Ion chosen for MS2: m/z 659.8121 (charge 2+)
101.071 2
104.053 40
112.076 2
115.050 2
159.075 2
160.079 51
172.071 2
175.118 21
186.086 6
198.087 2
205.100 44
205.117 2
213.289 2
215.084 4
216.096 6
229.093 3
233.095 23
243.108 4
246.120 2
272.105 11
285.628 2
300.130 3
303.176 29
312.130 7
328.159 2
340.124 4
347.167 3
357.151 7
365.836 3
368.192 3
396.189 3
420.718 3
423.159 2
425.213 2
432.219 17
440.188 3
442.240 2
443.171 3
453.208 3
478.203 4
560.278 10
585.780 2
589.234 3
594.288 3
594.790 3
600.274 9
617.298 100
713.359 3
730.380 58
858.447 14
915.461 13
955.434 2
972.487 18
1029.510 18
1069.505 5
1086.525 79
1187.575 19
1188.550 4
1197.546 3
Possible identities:
* MTGGGGQLGQEQR: 99%
Molecular formula: C51H87N19O20S
Calculated mass: 1317.6095 Da
Precursor mass error: +0.1 ppm
Explained intensity: 83%
Bond coverage: 12 of 12
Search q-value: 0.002
Annotated peaks: 175.12 = y1, 303.18 = y2, 432.22 = y3, 560.28 = y4, 617.30 = y5, 730.38 = y6, 858.45 = y7, 915.46 = y8, 972.49 = y9, 1029.51 = y10, 1086.53 = y11, 1187.58 = y12, 594.29 = y12++, 233.10 = b2, 589.23 = b7, 600.27 = y5-NH3, 713.36 = y6-NH3, 420.72 = y7-H2O++, 1069.51 = y11-NH3, 585.78 = y12-NH3++, 215.08 = b2-H2O, 272.11 = b3-H2O, 443.17 = b6-H2O, 205.10 = a2, 115.05 = internal GG, 159.08 = internal TG, 172.07 = internal GGG, 186.09 = internal GQ, 198.09 = internal TGG-H2O, 216.10 = internal TGG, 229.09 = internal GGGG, 243.11 = internal GGQ, 300.13 = internal GGGQ, 101.07 = imm. Q, 104.05 = imm. M, 594.79 = y12++ M+1

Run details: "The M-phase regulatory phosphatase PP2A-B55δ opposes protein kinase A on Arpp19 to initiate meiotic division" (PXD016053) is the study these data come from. Sample: Xenopus laevis. Digestion: trypsin. The mass spectrometer was Q Exactive Plus.